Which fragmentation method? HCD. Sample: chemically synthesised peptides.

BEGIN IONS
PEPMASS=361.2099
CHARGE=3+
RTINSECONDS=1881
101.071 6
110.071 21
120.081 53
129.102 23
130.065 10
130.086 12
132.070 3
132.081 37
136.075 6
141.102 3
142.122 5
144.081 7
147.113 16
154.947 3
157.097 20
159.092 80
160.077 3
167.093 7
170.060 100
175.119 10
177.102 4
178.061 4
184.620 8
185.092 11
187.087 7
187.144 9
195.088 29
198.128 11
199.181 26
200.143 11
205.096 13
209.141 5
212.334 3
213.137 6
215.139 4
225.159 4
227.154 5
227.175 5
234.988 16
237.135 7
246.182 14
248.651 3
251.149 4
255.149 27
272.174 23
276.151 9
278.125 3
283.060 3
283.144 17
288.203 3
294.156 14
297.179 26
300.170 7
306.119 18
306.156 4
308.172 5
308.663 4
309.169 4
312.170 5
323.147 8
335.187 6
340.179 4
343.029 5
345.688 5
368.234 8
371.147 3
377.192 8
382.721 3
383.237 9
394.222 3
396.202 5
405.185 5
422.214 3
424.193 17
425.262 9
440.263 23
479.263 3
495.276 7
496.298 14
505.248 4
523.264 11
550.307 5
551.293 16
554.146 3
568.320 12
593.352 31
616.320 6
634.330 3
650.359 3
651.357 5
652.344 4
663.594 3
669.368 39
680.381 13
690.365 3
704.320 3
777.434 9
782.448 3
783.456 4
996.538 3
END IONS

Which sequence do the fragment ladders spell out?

The precursor at m/z 361.2099, charge 3+, has a neutral mass of 1080.608 Da.

Start at 19.018 (water plus a proton) and follow the y series from the C-terminus:
y1 147.113: +128.095 = K
y2 246.182: +99.069 = V
y3 383.237: +137.055 = H
y4 440.263: +57.026 = G
y5 568.320: +128.057 = Q
y6 669.368: +101.048 = T
y7 782.448: +113.080 = L/I
Step from the final y ion to the whole peptide (MH+): 299.17 = a gap consistent with L/I + W

That gives <299.17>LTQGHVK; these steps do not settle the rest. Leu and Ile weigh the same, so both are written L.

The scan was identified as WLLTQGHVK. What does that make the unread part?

299.17: WL, 299.163 by calculation
Whole peptide: calculated 1080.608 Da, measured 1080.608.

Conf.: secure
Ions assigned:
101.07 → immonium Q
110.07 → immonium H
129.10 → y1-H2O
130.09 → y1-NH3
147.11 → y1
159.09 → immonium W
246.18 → y2
272.17 → a2
276.15 → y5-NH3++
294.16 → GHV internal
300.17 → b2
323.15 → QGH internal
335.19 → y6++
382.72 → y7-H2O++
383.24 → y3
422.21 → QGHV internal
424.19 → TQGH internal
440.26 → y4
496.30 → b4-H2O
551.29 → y5-NH3
568.32 → y5
651.36 → y6-H2O
652.34 → y6-NH3
669.37 → y6
782.45 → y7